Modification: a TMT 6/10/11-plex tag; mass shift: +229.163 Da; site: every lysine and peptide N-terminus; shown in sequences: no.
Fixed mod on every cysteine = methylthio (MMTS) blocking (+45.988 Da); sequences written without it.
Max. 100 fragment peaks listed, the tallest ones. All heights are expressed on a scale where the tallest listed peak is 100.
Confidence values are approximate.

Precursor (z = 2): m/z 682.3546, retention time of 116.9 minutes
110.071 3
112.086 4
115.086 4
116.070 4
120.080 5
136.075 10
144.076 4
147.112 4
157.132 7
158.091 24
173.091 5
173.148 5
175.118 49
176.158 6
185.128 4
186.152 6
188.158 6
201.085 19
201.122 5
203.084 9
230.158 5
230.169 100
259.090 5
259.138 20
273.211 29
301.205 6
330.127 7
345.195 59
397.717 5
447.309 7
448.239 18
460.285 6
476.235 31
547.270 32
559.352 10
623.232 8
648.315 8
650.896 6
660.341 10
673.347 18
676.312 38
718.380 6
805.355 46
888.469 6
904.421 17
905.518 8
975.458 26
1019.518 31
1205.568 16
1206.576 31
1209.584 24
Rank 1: DMAEEVAITR
Estimated confidence: 99%
Share of listed intensity explained: 73%
Backbone bonds with an ion: 8 of 9
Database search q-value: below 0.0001
Precursor neutral mass: 1362.695 Da
Interpreted peaks:
* 175.118 = y1
* 460.285 = y4
* 559.352 = y5
* 888.469 = y8
* 1019.518 = y9
* 345.195 = b1
* 476.235 = b2
* 547.270 = b3
* 676.312 = b4
* 805.355 = b5
* 904.421 = b6
* 975.458 = b7
* 158.091 = y1-NH3
* 259.138 = y2-NH3
* 448.239 = a2
* 648.315 = a4
* 673.347 = precursor-H2O++
* 157.132 = int AI-CO
* 173.091 = int AE-CO
* 185.128 = int AI
* 201.085 = int AE
* 203.084 = int MA
* 259.090 = int EE
* 330.127 = int AEE
* 112.086 = imm R-NH3
* 230.169 = cleaved tag

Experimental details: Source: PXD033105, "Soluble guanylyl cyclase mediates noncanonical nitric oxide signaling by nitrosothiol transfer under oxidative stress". Organisms in this study: Mus musculus and Rattus norvegicus. The study asks how soluble guanylyl cyclase (GC1) alpha subunit transfers nitrosothiols to other proteins (transnitrosation) under oxidative stress, including to oxidized thioredoxin 1 and RhoA. Cysteine S-nitrosation targets were identified by TMT-labelled quantitative proteomics with biotin-switch enrichment of modified peptides. Digestion enzyme: trypsin. For these measurements the instrument was Q Exactive HF.